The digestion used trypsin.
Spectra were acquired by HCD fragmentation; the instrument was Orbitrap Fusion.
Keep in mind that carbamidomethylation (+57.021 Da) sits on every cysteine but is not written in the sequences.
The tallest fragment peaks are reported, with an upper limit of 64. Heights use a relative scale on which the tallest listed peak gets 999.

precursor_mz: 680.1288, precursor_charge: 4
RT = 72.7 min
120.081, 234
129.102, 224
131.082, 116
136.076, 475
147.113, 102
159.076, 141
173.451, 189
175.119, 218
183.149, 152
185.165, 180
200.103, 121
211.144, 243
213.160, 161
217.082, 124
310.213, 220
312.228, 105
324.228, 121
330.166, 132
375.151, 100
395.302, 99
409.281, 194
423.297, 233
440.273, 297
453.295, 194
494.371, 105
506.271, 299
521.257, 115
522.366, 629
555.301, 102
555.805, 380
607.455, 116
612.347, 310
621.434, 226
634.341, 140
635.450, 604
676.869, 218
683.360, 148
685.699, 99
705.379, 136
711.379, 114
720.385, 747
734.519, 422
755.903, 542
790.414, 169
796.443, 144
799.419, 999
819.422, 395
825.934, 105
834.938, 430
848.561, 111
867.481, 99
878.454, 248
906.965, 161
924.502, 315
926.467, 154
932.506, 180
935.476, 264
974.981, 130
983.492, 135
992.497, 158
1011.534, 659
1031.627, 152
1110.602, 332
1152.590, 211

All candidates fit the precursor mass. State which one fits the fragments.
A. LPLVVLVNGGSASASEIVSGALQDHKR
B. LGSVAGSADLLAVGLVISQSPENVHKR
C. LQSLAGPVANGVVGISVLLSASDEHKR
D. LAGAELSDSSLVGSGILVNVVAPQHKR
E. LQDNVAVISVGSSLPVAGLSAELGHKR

A fits best. Count of matched b and y ions: 28 for A, 3 for B, 2 for C, 2 for D and 2 for E.

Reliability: fairly confident, 95%
Peaks accounted for:
131.082: int(SA-CO)
159.076: int(SA)
175.119: y1
183.149: a2
185.165: int(LV-CO)
211.144: b2
213.160: int(LV)
217.082: int(SE)
310.213: int(PLV)
312.228: int(LVV)
324.228: b3
330.166: int(SEI)
375.151: int(SASE)
395.302: a4
409.281: int(PLVV)
423.297: b4
440.273: y3
494.371: a5
506.271: y9(2+)
522.366: b5
555.301: y4
555.805: y10(2+)
607.455: a6
612.347: y11(2+)
621.434: int(PLVVLV)
635.450: b6
676.869: y12(2+)
683.360: y5
711.379: y13-H2O(2+)
720.385: y13(2+)
734.519: b7
755.903: y14(2+)
790.414: y15-H2O(2+)
796.443: y6
799.419: y15(2+)
825.934: y16-H2O(2+)
834.938: y16(2+)
848.561: b8
867.481: y7
878.454: y17(2+)
906.965: y18(2+)
924.502: y8
926.467: y19-H2O(2+)
935.476: y19(2+)
983.492: y20-H2O(2+)
992.497: y20(2+)
1011.534: y9
1031.627: b11-H2O
1110.602: y10